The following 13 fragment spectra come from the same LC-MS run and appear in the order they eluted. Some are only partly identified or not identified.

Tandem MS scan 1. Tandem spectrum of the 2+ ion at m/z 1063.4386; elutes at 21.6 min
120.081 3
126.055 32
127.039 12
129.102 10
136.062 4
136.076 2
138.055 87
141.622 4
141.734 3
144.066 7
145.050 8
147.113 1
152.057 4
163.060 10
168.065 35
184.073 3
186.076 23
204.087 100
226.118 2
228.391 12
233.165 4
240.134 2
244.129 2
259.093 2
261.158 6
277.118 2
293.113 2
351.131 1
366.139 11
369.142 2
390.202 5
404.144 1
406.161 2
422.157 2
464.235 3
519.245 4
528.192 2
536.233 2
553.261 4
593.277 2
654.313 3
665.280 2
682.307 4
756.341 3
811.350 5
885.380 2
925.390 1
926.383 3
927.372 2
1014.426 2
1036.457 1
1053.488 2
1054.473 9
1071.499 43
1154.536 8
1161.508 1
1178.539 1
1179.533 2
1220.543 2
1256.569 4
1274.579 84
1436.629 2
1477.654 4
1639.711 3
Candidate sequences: {"LFEEYEN(+1054.37)K": 0.90}
Precursor mass error: +0.3 ppm; Explained intensity: 76%; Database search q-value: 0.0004
Assignments:
ion	m/z
y1	147.113
y4	553.261
b2	261.158
b3	390.202
b4	519.245
b5	682.307
b6	811.350
b7	925.390
y1-H2O	129.102
y2-NH3	244.129
y4-NH3	536.233
y5-NH3	665.280
a2	233.165
a5	654.313
ox HexNAc fragment	138.055
ox HexNAc fragment	144.066
ox HexNAc-2H2O	168.065
ox HexNAc-H2O	186.076
ox HexNAc	204.087
ox HexHexNAc	366.139
ox Hex2HexNAc	528.192
Y0	1071.499
Y1	1274.579
Y2	1477.654
Y3	1639.711
internal EE	259.093
internal FE	277.118
internal EY	293.113
internal EEY-H2O	404.144
internal FEE	406.161
internal EEY	422.157
imm(F)	120.081
imm(Y)	136.076

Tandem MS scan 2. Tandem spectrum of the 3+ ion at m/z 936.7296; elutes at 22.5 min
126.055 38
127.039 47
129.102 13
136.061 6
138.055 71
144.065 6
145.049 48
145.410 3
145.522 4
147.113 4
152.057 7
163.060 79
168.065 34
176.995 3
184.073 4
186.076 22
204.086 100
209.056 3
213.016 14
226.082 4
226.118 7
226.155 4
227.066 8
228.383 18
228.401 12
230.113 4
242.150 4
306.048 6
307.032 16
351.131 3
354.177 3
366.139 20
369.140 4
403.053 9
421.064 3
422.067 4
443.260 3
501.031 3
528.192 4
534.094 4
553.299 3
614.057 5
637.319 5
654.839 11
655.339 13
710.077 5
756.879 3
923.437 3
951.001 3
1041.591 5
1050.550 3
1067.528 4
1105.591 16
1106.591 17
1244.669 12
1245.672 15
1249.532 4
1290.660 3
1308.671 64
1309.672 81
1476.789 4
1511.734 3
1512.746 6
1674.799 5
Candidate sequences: {"IQN(+1702.58)LTM(+15.99)IEK": 0.90}
Precursor mass error: +0.3 ppm; Explained intensity: 52%; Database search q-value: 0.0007
Assignments:
ion	m/z
y1	147.113
y5	637.319
b2	242.150
y1-H2O	129.102
b5-NH3	553.299
ox HexNAc fragment	138.055
ox HexNAc fragment	144.065
ox HexNAc-2H2O	168.065
ox HexNAc-H2O	186.076
ox HexNAc	204.086
ox HexHexNAc	366.139
ox Hex2HexNAc	528.192
Y1^2	654.839
Y0	1105.591
Y1	1308.671
Y2	1511.734
Y1^2 iso1	655.339
Y0 iso1	1106.591
Y1 iso1	1309.672

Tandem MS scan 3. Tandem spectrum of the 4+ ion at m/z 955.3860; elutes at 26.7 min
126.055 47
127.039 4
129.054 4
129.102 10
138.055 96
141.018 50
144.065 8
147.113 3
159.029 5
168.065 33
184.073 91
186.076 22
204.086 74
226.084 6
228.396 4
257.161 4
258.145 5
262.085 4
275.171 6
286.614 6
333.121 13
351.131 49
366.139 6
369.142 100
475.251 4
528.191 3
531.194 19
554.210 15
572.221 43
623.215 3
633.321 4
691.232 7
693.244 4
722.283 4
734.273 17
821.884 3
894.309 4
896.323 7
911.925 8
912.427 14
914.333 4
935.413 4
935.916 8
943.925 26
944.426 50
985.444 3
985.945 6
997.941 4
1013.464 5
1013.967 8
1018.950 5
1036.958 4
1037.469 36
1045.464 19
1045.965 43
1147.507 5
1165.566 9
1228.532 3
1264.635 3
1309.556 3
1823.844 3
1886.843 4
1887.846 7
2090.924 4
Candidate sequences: {"NM(+15.99)TEMVKPC(+57.02)FSAAEQK plus an N-glycan near 1931 Da; its composition is open, taking the precursor as the M+1 isotope peak": 0.90}
Assignments:
ion	m/z
y1	147.113
y2	275.171
y4	475.251
y6	633.321
y9	1037.469
y10	1165.566
y11	1264.635
b2	262.085
b5	623.215
b6	722.283
y1-H2O	129.102
y2-H2O	257.161
y2-NH3	258.145
ox HexNAc fragment	138.055
ox HexNAc fragment	144.065
ox HexNAc-2H2O	168.065
ox HexNAc-H2O	186.076
ox HexNAc	204.086
ox HexHexNAc	366.139
ox Hex2HexNAc	528.191
Y0^2	943.925
Y1^2	1045.464
Y0	1886.843
Y0^2 iso1	944.426
Y1^2 iso1	1045.965
Y0 iso1	1887.846

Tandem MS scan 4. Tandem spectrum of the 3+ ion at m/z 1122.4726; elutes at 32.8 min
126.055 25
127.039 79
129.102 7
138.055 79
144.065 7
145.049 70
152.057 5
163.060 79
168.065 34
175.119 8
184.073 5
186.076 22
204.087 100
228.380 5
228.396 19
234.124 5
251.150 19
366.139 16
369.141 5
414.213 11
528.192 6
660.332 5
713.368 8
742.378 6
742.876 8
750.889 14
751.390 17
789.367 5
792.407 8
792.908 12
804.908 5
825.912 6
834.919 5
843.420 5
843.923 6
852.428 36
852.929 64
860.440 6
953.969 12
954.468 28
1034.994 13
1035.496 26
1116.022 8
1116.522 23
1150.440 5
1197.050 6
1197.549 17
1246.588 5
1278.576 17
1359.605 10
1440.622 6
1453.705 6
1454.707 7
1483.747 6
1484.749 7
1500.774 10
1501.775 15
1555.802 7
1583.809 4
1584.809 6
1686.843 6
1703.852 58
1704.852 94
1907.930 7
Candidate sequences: {"LHYLN(+1864.63)FSHNSIR": 0.90}
Precursor mass error: -0.5 ppm; Explained intensity: 56%; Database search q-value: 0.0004
Assignments:
ion	m/z
y1	175.119
y6	713.368
y7	860.440
b2	251.150
b3	414.213
ox HexNAc fragment	138.055
ox HexNAc fragment	144.065
ox HexNAc-2H2O	168.065
ox HexNAc-H2O	186.076
ox HexNAc	204.087
ox HexHexNAc	366.139
ox Hex2HexNAc	528.192
Y0^2	750.889
Y1^2	852.428
Y2^2	953.969
Y3^2	1034.994
Y4^2	1116.022
Y5^2	1197.050
Y0	1500.774
Y1	1703.852
Y0^2 iso1	751.390
Y1^2 iso1	852.929
Y3^2 iso1	1035.496
Y0 iso1	1501.775
Y1 iso1	1704.852

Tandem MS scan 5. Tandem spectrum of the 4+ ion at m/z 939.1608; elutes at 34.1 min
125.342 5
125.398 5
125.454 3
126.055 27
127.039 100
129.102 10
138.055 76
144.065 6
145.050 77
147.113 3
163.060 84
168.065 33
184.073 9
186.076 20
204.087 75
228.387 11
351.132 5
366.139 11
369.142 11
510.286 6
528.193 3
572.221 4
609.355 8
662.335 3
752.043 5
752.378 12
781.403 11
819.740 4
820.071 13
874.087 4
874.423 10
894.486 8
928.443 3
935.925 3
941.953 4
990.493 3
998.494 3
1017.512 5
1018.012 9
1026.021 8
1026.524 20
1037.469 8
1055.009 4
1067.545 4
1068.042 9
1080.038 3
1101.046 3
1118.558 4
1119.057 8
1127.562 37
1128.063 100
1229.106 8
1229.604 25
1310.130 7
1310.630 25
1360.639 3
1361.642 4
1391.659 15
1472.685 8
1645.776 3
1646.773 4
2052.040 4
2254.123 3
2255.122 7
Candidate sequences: {"KMIHVGDLPFHN(+1702.58)GTEVEK": 0.90}
Precursor mass error: +0.6 ppm; Explained intensity: 36%; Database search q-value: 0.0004
Assignments:
ion	m/z
y1	147.113
y6	662.335
b4	510.286
b5	609.355
b7	781.403
b8	894.486
y1-H2O	129.102
ox HexNAc fragment	138.055
ox HexNAc fragment	144.065
ox HexNAc-2H2O	168.065
ox HexNAc-H2O	186.076
ox HexNAc	204.087
ox HexHexNAc	366.139
ox Hex2HexNAc	528.193
Y1^3	752.043
Y2^3	819.740
Y0^2	1026.021
Y1^2	1127.562
Y2^2	1229.106
Y3^2	1310.130
Y1	2254.123
Y1^3 iso1	752.378
Y1 iso1	2255.122

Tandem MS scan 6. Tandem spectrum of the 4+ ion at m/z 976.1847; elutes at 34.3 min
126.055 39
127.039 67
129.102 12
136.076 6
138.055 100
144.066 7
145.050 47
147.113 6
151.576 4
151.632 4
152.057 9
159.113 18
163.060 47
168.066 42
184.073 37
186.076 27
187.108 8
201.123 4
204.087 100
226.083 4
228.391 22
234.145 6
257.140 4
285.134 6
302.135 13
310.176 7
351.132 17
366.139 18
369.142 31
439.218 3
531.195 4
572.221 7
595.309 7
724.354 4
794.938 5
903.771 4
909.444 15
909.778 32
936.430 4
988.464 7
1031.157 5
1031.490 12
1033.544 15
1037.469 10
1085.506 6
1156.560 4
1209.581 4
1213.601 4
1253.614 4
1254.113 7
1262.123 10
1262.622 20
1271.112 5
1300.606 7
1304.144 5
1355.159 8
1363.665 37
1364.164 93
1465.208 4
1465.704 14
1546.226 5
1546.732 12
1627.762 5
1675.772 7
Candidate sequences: {"SVDITNGVKHPN(+1378.48)SSVTYEGVEYK": 0.90}
Precursor mass error: +1.3 ppm; Explained intensity: 60%; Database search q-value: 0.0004
Assignments:
ion	m/z
y1	147.113
y2	310.176
y3	439.218
y5	595.309
y6	724.354
y8	988.464
b2	187.108
b3	302.135
y1-H2O	129.102
y10-H2O	1156.560
b10-H2O	1033.544
a2	159.113
ox HexNAc fragment	138.055
ox HexNAc fragment	144.066
ox HexNAc-2H2O	168.066
ox HexNAc-H2O	186.076
ox HexNAc	204.087
ox HexHexNAc	366.139
Y1^3	909.444
Y3^3	1031.157
Y0^2	1262.123
Y1^2	1363.665
Y2^2	1465.208
Y3^2	1546.226
internal VT	201.123
imm(Y)	136.076
Y1^3 iso1	909.778
Y3^3 iso1	1031.490
Y0^2 iso1	1262.622
Y1^2 iso1	1364.164
Y2^2 iso1	1465.704
Y3^2 iso1	1546.732

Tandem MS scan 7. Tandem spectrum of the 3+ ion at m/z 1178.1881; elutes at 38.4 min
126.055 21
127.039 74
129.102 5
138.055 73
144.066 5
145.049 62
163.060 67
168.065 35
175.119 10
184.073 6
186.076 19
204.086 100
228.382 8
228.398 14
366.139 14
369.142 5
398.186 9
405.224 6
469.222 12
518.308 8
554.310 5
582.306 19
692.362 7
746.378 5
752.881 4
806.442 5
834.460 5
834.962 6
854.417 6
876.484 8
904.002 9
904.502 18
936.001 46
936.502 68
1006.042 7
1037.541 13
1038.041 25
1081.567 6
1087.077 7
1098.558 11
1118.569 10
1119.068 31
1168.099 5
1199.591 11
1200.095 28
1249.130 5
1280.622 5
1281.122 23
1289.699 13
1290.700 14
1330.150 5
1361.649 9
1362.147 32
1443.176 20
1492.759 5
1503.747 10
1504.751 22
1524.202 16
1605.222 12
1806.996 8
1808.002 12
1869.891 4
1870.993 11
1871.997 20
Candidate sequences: {"M(+15.99)LHALPHIN(+1864.63)VTLHR": 0.90}
Precursor mass error: -0.2 ppm; Explained intensity: 48%; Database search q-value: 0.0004
Assignments:
ion	m/z
y1	175.119
b3	398.186
b4	469.222
b5	582.306
b4-CH4SO	405.224
b5-CH4SO	518.308
a5	554.310
ox HexNAc fragment	138.055
ox HexNAc fragment	144.066
ox HexNAc-2H2O	168.065
ox HexNAc-H2O	186.076
ox HexNAc	204.086
ox HexHexNAc	366.139
Y0^2	834.460
Y1^2	936.001
Y2^2	1037.541
Y3^2	1118.569
Y4^2	1199.591
Y5^2	1280.622
Y1	1870.993
Y0^2 iso1	834.962
Y1^2 iso1	936.502
Y2^2 iso1	1038.041
Y4^2 iso1	1200.095
Y1 iso1	1871.997

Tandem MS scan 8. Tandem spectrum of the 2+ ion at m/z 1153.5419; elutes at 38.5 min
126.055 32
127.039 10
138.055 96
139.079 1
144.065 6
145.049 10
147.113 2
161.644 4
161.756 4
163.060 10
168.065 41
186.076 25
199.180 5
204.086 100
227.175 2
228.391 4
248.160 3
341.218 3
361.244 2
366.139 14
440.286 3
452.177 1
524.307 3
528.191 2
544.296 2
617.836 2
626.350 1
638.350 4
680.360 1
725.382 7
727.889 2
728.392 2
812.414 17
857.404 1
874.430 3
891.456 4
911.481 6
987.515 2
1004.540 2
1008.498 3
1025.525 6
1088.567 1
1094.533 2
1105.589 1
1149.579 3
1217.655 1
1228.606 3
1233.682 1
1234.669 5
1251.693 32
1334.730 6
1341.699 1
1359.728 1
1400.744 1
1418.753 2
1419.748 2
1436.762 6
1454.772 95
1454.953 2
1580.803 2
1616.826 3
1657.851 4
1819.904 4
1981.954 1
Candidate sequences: {"LLN(+1054.37)VSSNYLTK": 0.90}
Precursor mass error: +5.3 ppm; Explained intensity: 80%; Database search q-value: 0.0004
Assignments:
ion	m/z
y1	147.113
y2	248.160
y3	361.244
y4	524.307
y5	638.350
y6	725.382
y7	812.414
y8	911.481
y9	1025.525
b2	227.175
b3	341.218
b4	440.286
b7	728.392
b8	891.456
b9	1004.540
b10	1105.589
y9-NH3	1008.498
b8-NH3	874.430
b9-NH3	987.515
b10-NH3	1088.567
a2	199.180
ox HexNAc fragment	138.055
ox HexNAc fragment	144.065
ox HexNAc-2H2O	168.065
ox HexNAc-H2O	186.076
ox HexNAc	204.086
ox HexHexNAc	366.139
ox Hex2HexNAc	528.191
Y0^2	626.350
Y1^2	727.889
Y0	1251.693
Y1	1454.772
Y2	1657.851
Y3	1819.904
Y4	1981.954
internal SSNY	452.177

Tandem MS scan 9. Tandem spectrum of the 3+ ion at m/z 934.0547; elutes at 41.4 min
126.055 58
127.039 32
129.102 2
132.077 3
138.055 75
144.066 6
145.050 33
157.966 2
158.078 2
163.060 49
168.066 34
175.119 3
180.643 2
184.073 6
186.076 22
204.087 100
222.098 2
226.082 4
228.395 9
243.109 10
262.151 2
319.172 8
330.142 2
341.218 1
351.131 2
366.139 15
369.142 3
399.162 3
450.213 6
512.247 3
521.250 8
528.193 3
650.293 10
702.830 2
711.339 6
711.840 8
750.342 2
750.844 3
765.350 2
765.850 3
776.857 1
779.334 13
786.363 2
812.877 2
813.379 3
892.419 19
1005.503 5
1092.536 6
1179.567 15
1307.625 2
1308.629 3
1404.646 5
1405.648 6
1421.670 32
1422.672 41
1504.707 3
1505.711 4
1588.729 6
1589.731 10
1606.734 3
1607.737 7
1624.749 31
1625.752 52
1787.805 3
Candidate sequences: {"N(+1378.48)QSSILEEAMGSR": 0.90}
Precursor mass error: +1.8 ppm; Explained intensity: 67%; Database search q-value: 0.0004
Assignments:
ion	m/z
y1	175.119
y2	262.151
y3	319.172
y4	450.213
y5	521.250
y6	650.293
y7	779.334
y8	892.419
y9	1005.503
y10	1092.536
y11	1179.567
y12	1307.625
b2	243.109
b3	330.142
b2-NH3	226.082
b4-H2O	399.162
b5-H2O	512.247
ox HexNAc fragment	138.055
ox HexNAc fragment	144.066
ox HexNAc-2H2O	168.066
ox HexNAc-H2O	186.076
ox HexNAc	204.087
ox HexHexNAc	366.139
ox Hex2HexNAc	528.193
Y0^2	711.339
Y1^2	812.877
Y0	1421.670
Y1	1624.749
Y0^2 iso1	711.840
y12 iso1	1308.629
Y0 iso1	1422.672
Y1 iso1	1625.752

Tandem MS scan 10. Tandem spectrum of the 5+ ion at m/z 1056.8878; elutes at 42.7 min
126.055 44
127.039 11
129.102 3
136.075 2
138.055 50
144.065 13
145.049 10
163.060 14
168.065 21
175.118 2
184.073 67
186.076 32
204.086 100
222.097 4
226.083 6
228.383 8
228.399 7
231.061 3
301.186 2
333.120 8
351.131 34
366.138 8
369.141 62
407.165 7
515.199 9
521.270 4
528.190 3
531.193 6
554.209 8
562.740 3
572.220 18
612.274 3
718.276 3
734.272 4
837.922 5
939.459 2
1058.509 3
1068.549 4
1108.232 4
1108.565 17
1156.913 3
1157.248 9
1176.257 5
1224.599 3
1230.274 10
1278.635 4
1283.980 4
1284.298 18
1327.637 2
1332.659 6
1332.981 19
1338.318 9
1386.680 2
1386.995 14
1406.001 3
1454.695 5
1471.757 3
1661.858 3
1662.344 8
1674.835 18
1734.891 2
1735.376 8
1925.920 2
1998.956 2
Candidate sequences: unknown

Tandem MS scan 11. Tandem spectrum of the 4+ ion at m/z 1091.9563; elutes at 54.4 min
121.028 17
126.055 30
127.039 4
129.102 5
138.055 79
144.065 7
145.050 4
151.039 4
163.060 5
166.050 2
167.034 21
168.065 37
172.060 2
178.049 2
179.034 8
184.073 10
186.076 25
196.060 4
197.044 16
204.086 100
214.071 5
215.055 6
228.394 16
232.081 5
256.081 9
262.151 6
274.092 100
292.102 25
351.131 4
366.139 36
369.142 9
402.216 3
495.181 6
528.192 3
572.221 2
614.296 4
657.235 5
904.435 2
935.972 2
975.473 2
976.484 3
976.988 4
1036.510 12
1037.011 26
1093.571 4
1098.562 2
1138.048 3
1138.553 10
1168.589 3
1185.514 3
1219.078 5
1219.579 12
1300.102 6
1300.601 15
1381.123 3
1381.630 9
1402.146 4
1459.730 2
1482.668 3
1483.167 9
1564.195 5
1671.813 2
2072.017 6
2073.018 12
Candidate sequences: {"KLC(+57.02)PDC(+57.02)PLLAPLN(+2495.87)DSR": 0.90}
Precursor mass error: -0.0 ppm; Explained intensity: 67%; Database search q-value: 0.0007; Taxon: Bos taurus
Assignments:
ion	m/z
y2	262.151
b3	402.216
b5	614.296
b10	1168.589
ox HexNAc fragment	138.055
ox HexNAc fragment	144.065
ox HexNAc-2H2O	168.065
ox HexNAc-H2O	186.076
ox HexNAc	204.086
ox NeuAc-H2O	274.092
ox NeuAc	292.102
ox HexHexNAc	366.139
ox Hex2HexNAc	528.192
ox HexHexNAcNeuAc	657.235
Y1^2	1036.510
Y2^2	1138.048
Y3^2	1219.078
Y4^2	1300.102
Y5^2	1381.123
Y1	2072.017
Y1^2 iso1	1037.011
Y3^2 iso1	1219.579
Y4^2 iso1	1300.601
Y1 iso1	2073.018

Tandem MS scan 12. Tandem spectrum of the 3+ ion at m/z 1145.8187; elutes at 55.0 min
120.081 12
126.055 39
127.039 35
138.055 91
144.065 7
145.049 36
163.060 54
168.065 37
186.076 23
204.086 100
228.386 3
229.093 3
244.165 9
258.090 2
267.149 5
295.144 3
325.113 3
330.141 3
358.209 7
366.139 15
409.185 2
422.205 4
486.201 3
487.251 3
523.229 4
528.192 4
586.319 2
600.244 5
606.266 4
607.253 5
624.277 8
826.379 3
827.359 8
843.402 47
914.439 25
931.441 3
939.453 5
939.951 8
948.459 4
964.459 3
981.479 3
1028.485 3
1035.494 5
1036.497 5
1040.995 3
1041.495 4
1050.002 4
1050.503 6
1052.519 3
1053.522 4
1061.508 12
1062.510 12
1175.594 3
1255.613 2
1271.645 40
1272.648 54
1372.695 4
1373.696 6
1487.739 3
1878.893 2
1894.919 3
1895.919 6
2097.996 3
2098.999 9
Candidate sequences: {"FFN(+1540.53)NTPLFAPC(+57.02)VENPK": 0.90}
Precursor mass error: -0.8 ppm; Explained intensity: 71%; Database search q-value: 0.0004
Assignments:
ion	m/z
y2	244.165
y3	358.209
y4	487.251
y5	586.319
y7	843.402
y7^2	422.205
y8	914.439
y9	1061.508
y11	1271.645
y12	1372.695
b2	295.144
b3	409.185
b4	523.229
b5	624.277
b8	981.479
b9	1052.519
y7-NH3	826.379
b5-H2O	606.266
b5-NH3	607.253
b8-NH3	964.459
b9-NH3	1035.494
a2	267.149
ox HexNAc fragment	138.055
ox HexNAc fragment	144.065
ox HexNAc-2H2O	168.065
ox HexNAc-H2O	186.076
ox HexNAc	204.086
ox HexHexNAc	366.139
ox Hex2HexNAc	528.192
Y0	1894.919
Y1	2097.996
internal NN	229.093
internal PC(+57.02)	258.090
internal NNT	330.141
internal PC(+57.02)VE	486.201
internal PC(+57.02)VEN	600.244
imm(F)	120.081
b9-NH3 iso1	1036.497
b9 iso1	1053.522
y9 iso1	1062.510
y11 iso1	1272.648
y12 iso1	1373.696

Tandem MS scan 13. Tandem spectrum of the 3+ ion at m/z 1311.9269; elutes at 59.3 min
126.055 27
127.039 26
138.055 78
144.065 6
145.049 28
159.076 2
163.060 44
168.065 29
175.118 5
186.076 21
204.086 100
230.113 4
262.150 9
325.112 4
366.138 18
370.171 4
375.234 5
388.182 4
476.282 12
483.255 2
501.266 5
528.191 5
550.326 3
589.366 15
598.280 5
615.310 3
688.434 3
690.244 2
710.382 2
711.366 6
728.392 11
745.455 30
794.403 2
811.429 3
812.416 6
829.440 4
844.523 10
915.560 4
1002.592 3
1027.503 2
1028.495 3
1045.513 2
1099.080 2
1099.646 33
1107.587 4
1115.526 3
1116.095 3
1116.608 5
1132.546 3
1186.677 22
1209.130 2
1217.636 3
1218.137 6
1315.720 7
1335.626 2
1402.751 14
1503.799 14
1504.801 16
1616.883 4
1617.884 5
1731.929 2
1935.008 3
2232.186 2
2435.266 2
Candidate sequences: {"SATQLN(+1702.58)LTSESPSAVGVLTLSR": 0.90}
Precursor mass error: -0.8 ppm; Explained intensity: 78%; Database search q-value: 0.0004
Assignments:
ion	m/z
y1	175.118
y2	262.150
y3	375.234
y4	476.282
y5	589.366
y6	688.434
y7	745.455
y8	844.523
y9	915.560
y10	1002.592
y11	1099.646
y11^2	550.326
y12	1186.677
y13	1315.720
y14	1402.751
y15	1503.799
y16	1616.883
b2	159.076
b4	388.182
b5	501.266
b6	615.310
b7	728.392
b8	829.440
b10	1045.513
b11	1132.546
b4-H2O	370.171
b5-H2O	483.255
b6-NH3	598.280
b7-H2O	710.382
b7-NH3	711.366
b8-H2O	811.429
b8-NH3	812.416
b10-H2O	1027.503
b10-NH3	1028.495
b11-NH3	1115.526
ox HexNAc fragment	138.055
ox HexNAc fragment	144.065
ox HexNAc-2H2O	168.065
ox HexNAc-H2O	186.076
ox HexNAc	204.086
ox HexHexNAc	366.138
ox Hex2HexNAc	528.191
Y0^2	1116.095
Y1^2	1217.636
internal TQ	230.113
Y1^2 iso1	1218.137
y15 iso1	1504.801
y16 iso1	1617.884

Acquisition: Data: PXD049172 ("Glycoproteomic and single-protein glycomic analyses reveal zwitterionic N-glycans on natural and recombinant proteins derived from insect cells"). Organisms in this study: Spodoptera frugiperda and Trichoplusia ni. Qualitative glycoproteomic survey of the native N-glycoproteome of insect cell lines used for recombinant protein production, looking for non-human glycan features such as phosphorylcholine and glucuronic acid. Whole-cell tryptic digests were enriched for glycopeptides by ion-pairing HILIC, and individual fractions were analysed by LC-MS/MS. These runs are fractions of a single pooled Sf9 sample. Sample details: strain: Sf9; material: whole cell lysate; medium: IPL-41 medium without additives; time: 4 days; extract: tryptic glycopeptides, IP-HILIC enriched; fraction: IP-HILIC fraction 35. Proteolytic enzyme: trypsin. The measurements were made on Orbitrap Exploris 480.